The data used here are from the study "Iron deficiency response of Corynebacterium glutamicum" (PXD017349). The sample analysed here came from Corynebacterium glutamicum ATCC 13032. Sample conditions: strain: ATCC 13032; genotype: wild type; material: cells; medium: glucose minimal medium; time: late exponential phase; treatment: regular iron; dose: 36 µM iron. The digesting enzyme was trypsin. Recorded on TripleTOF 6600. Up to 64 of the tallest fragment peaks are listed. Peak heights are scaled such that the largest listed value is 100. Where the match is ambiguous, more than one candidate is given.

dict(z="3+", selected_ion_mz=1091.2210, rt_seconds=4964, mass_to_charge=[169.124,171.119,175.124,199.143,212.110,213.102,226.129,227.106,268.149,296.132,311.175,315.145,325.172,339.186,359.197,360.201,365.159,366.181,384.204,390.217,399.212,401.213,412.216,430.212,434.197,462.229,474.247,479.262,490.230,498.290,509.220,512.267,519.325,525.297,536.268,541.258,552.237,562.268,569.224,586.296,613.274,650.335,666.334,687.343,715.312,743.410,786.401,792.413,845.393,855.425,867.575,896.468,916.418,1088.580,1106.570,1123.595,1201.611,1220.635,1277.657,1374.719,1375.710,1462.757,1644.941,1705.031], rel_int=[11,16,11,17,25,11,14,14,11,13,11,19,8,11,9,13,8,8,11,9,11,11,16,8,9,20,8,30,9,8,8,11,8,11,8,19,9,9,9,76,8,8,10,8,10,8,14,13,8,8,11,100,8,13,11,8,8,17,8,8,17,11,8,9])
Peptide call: LPGAWQFVSVDVPTSPESPGPNLPNVPEAGGR 60%; or none of these 40%
Ion assignments: 360.201 = y4, 586.296 = y6 +PE, 896.468 = y9 +PNV, 1123.595 = y11 +NL, 1220.635 = y12 +P, 1277.657 = y13 +G, 1374.719 = y14 +P, 1106.570 = y11-NH3, 311.175 = internal PNV, 315.145 = internal GAW, 366.181 = internal PGPN, 479.262 = internal PGPNL